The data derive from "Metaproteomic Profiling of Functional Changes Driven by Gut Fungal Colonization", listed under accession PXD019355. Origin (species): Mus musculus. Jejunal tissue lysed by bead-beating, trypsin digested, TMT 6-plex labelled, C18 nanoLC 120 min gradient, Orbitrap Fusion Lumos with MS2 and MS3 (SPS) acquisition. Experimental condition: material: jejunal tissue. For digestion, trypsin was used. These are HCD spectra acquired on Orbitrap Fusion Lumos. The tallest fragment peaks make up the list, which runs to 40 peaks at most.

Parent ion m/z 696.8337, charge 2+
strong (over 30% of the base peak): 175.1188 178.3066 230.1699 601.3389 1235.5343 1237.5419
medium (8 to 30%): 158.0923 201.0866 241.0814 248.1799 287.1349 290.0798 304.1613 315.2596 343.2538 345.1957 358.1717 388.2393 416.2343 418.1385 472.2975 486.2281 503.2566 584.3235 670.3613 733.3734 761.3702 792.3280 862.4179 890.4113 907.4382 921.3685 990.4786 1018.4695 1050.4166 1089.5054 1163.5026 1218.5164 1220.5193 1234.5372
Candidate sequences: {"[TMT6plex]-IEEC[Carbamidomethyl]EQAER": "99%"}
Modified residues: a TMT 6/10/11-plex tag on the N-terminus and carbamidomethylation on C4
Chemical formula: C53[13C]4H94N15[15N]O22S
Calculated mass: 1391.6554 Da
Error: -1.8 ppm
Explained intensity: 64%
Backbone bonds with an ion: 8 of 8
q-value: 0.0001
Source protein: ERO1-like protein alpha (Ero1a, Q8R180)
Protein positions: 127-135
Protein's organism: Mus musculus
Precursor neutral mass: 1391.653 Da
Annotated peaks: {"230.1699": "whole tag", "175.1188": "y1", "601.3389": "b3", "761.3702": "b4", "1018.4695": "b6", "890.4113": "b5", "343.2538": "b1", "1050.4166": "y8", "921.3685": "y7", "503.2566": "y4", "472.2975": "b2", "792.3280": "y6", "862.4179": "a5", "990.4786": "a6", "315.2596": "a1", "201.0866": "int. AE", "287.1349": "y2-NH3", "290.0798": "int. EC[Carbamidomethyl]", "1089.5054": "b7", "733.3734": "a4", "358.1717": "y3-NH3", "158.0923": "y1-NH3", "304.1613": "y2", "486.2281": "y4-NH3", "418.1385": "int. C[Carbamidomethyl]EQ"}